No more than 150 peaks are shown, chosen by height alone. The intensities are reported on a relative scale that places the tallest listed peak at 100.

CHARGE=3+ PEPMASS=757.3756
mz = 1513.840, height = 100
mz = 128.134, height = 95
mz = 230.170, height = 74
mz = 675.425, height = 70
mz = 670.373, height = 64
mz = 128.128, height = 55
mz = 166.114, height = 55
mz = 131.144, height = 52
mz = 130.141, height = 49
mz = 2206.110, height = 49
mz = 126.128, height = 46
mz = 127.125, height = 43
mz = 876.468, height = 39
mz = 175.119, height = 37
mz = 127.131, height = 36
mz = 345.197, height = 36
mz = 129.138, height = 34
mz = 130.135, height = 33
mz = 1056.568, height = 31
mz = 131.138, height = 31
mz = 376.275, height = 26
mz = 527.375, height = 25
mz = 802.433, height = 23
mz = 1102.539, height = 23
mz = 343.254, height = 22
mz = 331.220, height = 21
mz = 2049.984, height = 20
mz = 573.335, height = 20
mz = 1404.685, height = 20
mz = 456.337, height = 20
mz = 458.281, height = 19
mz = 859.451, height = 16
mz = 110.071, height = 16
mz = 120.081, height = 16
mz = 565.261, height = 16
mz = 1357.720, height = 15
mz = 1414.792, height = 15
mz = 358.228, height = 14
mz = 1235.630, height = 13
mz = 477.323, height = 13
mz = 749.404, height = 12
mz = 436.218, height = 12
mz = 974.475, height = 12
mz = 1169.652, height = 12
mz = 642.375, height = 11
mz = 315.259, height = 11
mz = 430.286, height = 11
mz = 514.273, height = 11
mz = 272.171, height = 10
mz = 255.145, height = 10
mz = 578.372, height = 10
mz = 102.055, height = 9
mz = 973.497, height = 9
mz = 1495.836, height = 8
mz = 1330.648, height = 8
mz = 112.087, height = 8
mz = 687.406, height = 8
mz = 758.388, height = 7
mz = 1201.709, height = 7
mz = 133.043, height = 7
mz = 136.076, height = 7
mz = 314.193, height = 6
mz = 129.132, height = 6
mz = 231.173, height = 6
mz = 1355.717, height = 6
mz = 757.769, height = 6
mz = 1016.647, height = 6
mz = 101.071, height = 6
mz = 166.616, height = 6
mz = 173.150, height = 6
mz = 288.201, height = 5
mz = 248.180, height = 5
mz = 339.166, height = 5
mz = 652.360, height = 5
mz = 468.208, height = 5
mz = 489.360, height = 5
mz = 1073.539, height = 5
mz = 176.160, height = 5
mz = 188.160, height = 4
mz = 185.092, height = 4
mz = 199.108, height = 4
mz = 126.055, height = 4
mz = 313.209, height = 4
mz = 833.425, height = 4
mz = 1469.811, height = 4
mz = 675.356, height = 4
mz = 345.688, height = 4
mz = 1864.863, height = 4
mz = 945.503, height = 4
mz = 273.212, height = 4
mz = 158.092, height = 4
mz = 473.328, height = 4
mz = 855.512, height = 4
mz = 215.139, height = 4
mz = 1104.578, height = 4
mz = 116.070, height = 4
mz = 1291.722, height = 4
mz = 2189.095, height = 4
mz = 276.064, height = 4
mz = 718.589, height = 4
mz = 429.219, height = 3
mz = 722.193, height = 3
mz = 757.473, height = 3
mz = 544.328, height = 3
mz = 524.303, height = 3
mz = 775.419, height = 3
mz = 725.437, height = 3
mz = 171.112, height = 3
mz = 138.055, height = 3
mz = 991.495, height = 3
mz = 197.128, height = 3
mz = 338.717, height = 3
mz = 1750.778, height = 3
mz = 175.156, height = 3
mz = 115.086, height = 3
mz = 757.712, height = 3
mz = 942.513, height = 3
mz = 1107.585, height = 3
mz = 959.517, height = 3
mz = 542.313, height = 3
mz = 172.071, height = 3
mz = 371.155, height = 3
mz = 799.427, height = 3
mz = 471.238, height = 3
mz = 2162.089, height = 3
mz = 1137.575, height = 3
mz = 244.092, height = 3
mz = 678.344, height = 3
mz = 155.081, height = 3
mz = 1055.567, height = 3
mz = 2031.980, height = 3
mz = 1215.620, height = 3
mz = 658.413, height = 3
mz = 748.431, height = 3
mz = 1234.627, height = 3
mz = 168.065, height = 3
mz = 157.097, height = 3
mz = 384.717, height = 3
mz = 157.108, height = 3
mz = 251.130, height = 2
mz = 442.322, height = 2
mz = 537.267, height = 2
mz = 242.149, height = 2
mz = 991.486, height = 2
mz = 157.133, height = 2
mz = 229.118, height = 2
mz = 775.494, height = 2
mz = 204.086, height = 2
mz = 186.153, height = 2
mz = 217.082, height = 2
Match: [TMT6plex]-LLAC[Carbamidomethyl]DGNEIDTM[Oxidation]FVDRR - very strong, 99%
PTMs: a TMT 6/10/11-plex tag on the N-terminus, carbamidomethylation on C4 and oxidation on M12 | Elemental formula: C92[13C]4H157N26[15N]O32S2 | Bond coverage: 12 of 16 | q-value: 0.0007 | Taxon: Homo sapiens | Precursor neutral mass: 2269.105 Da
Assignments:
175.119	y1+
331.220	y2+
166.114	y2++
343.254	b1+
456.337	b2+
527.375	b3+
687.406	b4+
802.433	b5+
859.451	b6+
973.497	b7+
1102.539	b8+
1215.620	b9+
1330.648	b10+
157.108	y1-H2O+
158.092	y1-NH3+
313.209	y2-H2O+
314.193	y2-NH3+
429.219	y3-NH3+
675.356	y5-NH3+
775.419	y6-CH4SO+
876.468	y7-CH4SO+
991.495	y8-CH4SO+
1104.578	y9-CH4SO+
1404.685	y12-CH4SO+
1750.778	y15-CH4SO+
315.259	a1+
945.503	a7+
102.055	immonium E
112.087	immonium R-NH3
120.081	immonium F
133.043	immonium C(cam)
230.170	whole tag
126.128	reporter ion
127.125	reporter ion
127.131	reporter ion
128.128	reporter ion
128.134	reporter ion
129.132	reporter ion
129.138	reporter ion
130.135	reporter ion
130.141	reporter ion
131.138	reporter ion
131.144	reporter ion
166.616	y2++ isotope
231.173	whole tag isotope

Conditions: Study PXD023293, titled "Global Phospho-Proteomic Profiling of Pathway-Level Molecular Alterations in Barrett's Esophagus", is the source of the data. Taxonomy: Homo sapiens. The sample: material: esophageal biopsy; multiplexed: Barrett's esophagus, paired adjacent normal and non-Barrett's control biopsies. The protein sample was treated with trypsin for digestion. Instrument of acquisition: Q Exactive HF-X. Fragments with a clear isotope pattern were recalculated as singly charged ions.